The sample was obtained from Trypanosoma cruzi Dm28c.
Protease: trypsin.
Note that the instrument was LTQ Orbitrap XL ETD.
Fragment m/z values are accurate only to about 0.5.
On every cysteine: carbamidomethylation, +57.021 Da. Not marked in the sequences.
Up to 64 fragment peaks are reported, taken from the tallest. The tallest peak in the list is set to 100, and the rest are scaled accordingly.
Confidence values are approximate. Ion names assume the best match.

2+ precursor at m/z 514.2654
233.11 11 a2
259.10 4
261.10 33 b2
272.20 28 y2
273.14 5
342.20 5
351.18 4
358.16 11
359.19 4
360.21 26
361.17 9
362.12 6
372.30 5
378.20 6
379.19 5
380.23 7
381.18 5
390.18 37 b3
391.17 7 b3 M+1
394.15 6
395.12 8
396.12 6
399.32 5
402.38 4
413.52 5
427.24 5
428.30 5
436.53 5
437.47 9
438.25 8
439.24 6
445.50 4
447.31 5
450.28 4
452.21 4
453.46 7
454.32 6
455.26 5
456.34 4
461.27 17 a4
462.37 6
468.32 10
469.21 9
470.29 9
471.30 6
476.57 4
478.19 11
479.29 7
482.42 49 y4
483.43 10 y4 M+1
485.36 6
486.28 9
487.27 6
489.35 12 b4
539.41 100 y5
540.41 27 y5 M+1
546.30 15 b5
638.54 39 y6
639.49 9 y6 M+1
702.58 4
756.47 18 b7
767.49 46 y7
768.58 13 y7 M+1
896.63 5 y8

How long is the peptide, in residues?
Its length is 9 residues.

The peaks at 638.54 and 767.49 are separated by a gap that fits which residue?
A difference of 128.95 is observed; it matches glutamate (E), residue mass 129.04.

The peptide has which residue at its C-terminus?
That is arginine (R).

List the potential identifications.
* MEEVGPIPR (0.99)

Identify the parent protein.
Putative retrotransposon hot spot (RHS) protein (C4B63_354g14, A0A2V2UIA2), residues 254 to 262 (not unique: other genes encoding it, 1).

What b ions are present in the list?
b2, b3, b4, b5 and b7.